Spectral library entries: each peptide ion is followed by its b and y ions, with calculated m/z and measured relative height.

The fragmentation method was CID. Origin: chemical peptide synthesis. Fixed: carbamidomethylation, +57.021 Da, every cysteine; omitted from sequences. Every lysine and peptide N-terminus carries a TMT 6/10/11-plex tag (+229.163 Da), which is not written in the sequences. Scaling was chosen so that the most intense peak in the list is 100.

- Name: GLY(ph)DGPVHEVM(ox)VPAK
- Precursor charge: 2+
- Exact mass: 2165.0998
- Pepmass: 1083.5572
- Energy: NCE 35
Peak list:
376.276 (25%) = y1; 400.276 (3%) = b2; 447.313 (3%) = y2; 544.366 (64%) = y3; 574.771 (3%) = b8^2; 578.323 (1%) = y8^2; 639.292 (3%) = b9^2; 643.305 (18%) = b3;
676.384 (2%) = y10^2; 688.826 (6%) = b10^2; 704.895 (2%) = y11^2; 758.332 (100%) = b4; 762.344 (3%) = b11^2; 790.469 (10%) = y5; 811.878 (4%) = b12^2; 815.354 (15%) = b5;
860.404 (4%) = b13^2; 883.923 (3%) = y13^2; 889.538 (12%) = y6; 895.923 (5%) = b14^2; 912.407 (9%) = b6; 940.465 (5%) = y14^2; 1011.475 (60%) = b7; 1018.580 (15%) = y7;
1148.534 (8%) = b8; 1155.639 (11%) = y8; 1254.708 (1%) = y9; 1277.577 (13%) = b9; 1351.760 (3%) = y10; 1376.645 (11%) = b10; 1408.782 (60%) = y11; 1523.680 (7%) = b11;
1622.749 (26%) = b12; 1719.802 (1%) = b13; 1766.839 (6%) = y13; 1790.839 (6%) = b14; 1879.923 (2%) = y14

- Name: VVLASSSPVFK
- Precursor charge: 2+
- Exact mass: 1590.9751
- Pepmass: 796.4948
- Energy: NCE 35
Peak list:
329.239 (45%) = b1; 376.276 (23%) = y1; 428.307 (59%) = b2; 523.344 (32%) = y2; 541.391 (67%) = b3; 612.428 (76%) = b4; 622.413 (5%) = y3; 699.460 (38%) = b5;
719.465 (100%) = y4; 786.492 (22%) = b6; 806.497 (38%) = y5; 873.524 (40%) = b7; 893.529 (31%) = y6; 980.561 (83%) = y7; 1051.599 (64%) = y8; 1069.646 (18%) = b9;
1164.683 (63%) = y9; 1216.714 (20%) = b10; 1263.751 (61%) = y10

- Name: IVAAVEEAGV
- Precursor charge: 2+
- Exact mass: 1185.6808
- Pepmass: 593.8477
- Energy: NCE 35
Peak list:
246.145 (7%) = y3; 343.254 (7%) = b1; 375.187 (5%) = y4; 442.323 (5%) = b2; 504.230 (24%) = y5; 513.360 (10%) = b3; 584.397 (100%) = b4; 674.336 (2%) = y7;
683.465 (34%) = b5; 745.373 (5%) = y8; 812.508 (24%) = b6; 844.441 (5%) = y9; 941.551 (20%) = b7; 1012.588 (5%) = b8; 1069.609 (5%) = b9

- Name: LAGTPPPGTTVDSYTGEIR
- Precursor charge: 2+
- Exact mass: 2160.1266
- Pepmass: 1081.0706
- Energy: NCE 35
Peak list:
343.254 (9%) = b1; 414.291 (15%) = b2; 471.313 (21%) = b3; 474.267 (2%) = y4; 520.256 (3%) = y9^2; 570.780 (2%) = y10^2; 572.361 (76%) = b4; 669.413 (3%) = b5;
698.341 (3%) = y13^2; 738.378 (3%) = y6; 746.868 (16%) = y14^2; 766.466 (3%) = b6; 795.394 (18%) = y15^2; 825.410 (57%) = y7; 940.437 (4%) = y8; 1021.588 (4%) = b9;
1039.505 (3%) = y9; 1122.636 (2%) = b10; 1140.553 (5%) = y10; 1221.704 (2%) = b11; 1241.601 (2%) = y11; 1298.622 (2%) = y12; 1336.731 (27%) = b12; 1395.675 (17%) = y13;
1492.728 (17%) = y14; 1586.826 (1%) = b14; 1589.781 (100%) = y15; 1687.874 (2%) = b15; 1690.828 (3%) = y16; 1747.850 (7%) = y17; 1818.887 (10%) = y18; 1873.938 (4%) = b17;
1987.022 (2%) = b18

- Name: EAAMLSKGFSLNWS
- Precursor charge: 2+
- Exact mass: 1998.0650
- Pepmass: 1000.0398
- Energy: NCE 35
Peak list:
359.213 (6%) = b1; 406.172 (1%) = y3; 430.250 (5%) = b2; 501.287 (10%) = b3; 595.354 (8%) = b7^2; 623.865 (6%) = b8^2; 627.838 (2%) = y9^2; 632.328 (13%) = b4;
684.380 (3%) = y10^2; 697.399 (18%) = b9^2; 740.915 (19%) = b10^2; 745.412 (13%) = b5; 749.900 (4%) = y11^2; 753.357 (4%) = y6; 785.418 (4%) = y12^2; 797.457 (23%) = b11^2;
810.378 (5%) = y7; 820.937 (5%) = y13^2; 832.444 (8%) = b6; 854.479 (100%) = b12^2; 947.518 (48%) = b13^2; 1167.636 (6%) = y8; 1189.702 (8%) = b7; 1246.723 (3%) = b8;
1254.668 (14%) = y9; 1367.752 (8%) = y10; 1393.791 (6%) = b9; 1480.823 (2%) = b10; 1498.793 (4%) = y11; 1569.830 (3%) = y12; 1593.907 (2%) = b11; 1640.867 (3%) = y13

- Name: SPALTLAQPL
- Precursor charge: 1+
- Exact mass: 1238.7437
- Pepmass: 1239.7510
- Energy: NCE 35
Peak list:
485.292 (4%) = b3; 598.376 (10%) = b4; 699.424 (14%) = b5; 812.508 (24%) = b6; 883.545 (44%) = b7; 923.556 (4%) = y9; 1011.604 (100%) = b8; 1108.656 (2%) = b9

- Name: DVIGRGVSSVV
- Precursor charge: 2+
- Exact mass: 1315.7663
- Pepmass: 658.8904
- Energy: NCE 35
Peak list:
345.197 (77%) = b1; 385.740 (19%) = b5^2; 437.261 (1%) = y9^2; 444.266 (73%) = b2; 463.785 (9%) = b7^2; 486.795 (2%) = y10^2; 490.287 (5%) = y5; 507.301 (1%) = b8^2;
547.309 (20%) = y6; 550.817 (7%) = b9^2; 557.350 (49%) = b3; 600.351 (3%) = b10^2; 614.371 (19%) = b4; 703.410 (17%) = y7; 760.431 (100%) = y8; 770.472 (71%) = b5;
873.515 (96%) = y9; 926.562 (30%) = b7; 972.584 (73%) = y10; 1013.594 (4%) = b8